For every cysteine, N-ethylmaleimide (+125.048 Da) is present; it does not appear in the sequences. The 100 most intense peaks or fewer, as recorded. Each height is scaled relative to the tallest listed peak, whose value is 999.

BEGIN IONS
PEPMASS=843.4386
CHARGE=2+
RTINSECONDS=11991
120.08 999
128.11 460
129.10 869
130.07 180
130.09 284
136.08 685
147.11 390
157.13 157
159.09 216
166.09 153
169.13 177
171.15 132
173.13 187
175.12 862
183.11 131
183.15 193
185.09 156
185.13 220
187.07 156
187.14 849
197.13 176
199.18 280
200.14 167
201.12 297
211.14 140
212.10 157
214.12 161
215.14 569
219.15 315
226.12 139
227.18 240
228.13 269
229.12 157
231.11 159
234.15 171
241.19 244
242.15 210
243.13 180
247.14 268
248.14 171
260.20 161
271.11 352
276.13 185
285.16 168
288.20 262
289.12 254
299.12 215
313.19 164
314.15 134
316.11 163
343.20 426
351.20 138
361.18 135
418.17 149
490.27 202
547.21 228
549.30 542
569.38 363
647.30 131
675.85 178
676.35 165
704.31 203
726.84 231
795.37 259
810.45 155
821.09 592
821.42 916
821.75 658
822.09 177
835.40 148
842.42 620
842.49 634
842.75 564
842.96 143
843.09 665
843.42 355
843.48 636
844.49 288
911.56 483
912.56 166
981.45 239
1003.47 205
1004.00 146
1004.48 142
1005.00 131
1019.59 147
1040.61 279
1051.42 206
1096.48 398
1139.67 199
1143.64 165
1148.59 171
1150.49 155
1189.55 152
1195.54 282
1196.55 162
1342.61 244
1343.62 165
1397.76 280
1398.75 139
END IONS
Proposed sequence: (+42.01)-VM(+15.99)EEVEPIEALGALK (about even)
Observed mass: 1684.863 Da
Interpreted peaks: 147.11 [y1], 260.20 [y2], 911.56 [y9], 1040.61 [y10], 1139.67 [y11], 1397.76 [y13], 289.12 [b2], 418.17 [b3], 547.21 [b4], 129.10 [y1-H2O], 130.09 [y1-NH3], 271.11 [b2-H2O], 912.56 [y9 13C]

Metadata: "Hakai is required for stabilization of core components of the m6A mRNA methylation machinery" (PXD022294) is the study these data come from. Species: Drosophila melanogaster. Sample details: strain: S2R+; material: cells; genotype: control knockdown (lacZ dsRNA). The protease used was trypsin. For these measurements the instrument was Q Exactive Plus and fragmentation was done by HCD.